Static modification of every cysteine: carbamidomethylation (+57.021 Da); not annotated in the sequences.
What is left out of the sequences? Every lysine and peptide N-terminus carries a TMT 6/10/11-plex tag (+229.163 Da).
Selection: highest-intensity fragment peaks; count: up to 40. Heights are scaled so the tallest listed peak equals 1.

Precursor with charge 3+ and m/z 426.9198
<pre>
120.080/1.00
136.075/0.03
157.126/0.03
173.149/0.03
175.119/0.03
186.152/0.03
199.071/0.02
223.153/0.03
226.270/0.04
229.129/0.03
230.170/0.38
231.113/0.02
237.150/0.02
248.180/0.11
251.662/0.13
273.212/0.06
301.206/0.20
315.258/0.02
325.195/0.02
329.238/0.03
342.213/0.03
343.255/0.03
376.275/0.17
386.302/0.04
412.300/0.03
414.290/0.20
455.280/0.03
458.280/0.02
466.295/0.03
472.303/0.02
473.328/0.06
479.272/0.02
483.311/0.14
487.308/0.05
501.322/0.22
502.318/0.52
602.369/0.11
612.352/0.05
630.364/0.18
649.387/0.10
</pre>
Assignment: ALSEFGS(-h2o)K
How sure: fairly high
Also possible: none found
Mods: dehydration on S7
Molecular formula: C53[13C]8H97N11[15N]2O16
Intensity explained: 82%
Bond coverage: 7 of 7
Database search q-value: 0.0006
Protein: Cytoskeleton-associated protein 5 (CKAP5, Q14008)
Labelled peaks:
- imm(F), 120.080
- y3, 502.318
- tag ion, 230.170
- b3, 501.322
- b1, 301.206
- b2, 414.290
- b4, 630.364
- y1, 376.275
- b3-H2O, 483.311
- y3++, 251.662
- a4, 602.369
- y4, 649.387
- a3, 473.328
- a1, 273.212
- b4-H2O, 612.352
- y2++, 223.153
- y4++, 325.195

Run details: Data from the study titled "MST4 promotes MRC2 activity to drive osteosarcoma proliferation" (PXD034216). The sample was obtained from Homo sapiens. Recorded for this sample: strain: SaOS-2; material: osteosarcoma cells; tmt mix: MST4 overexpression and empty vector control, three replicates each. Protein digestion was performed with trypsin. Recorded with HCD fragmentation (instrument: Orbitrap Fusion).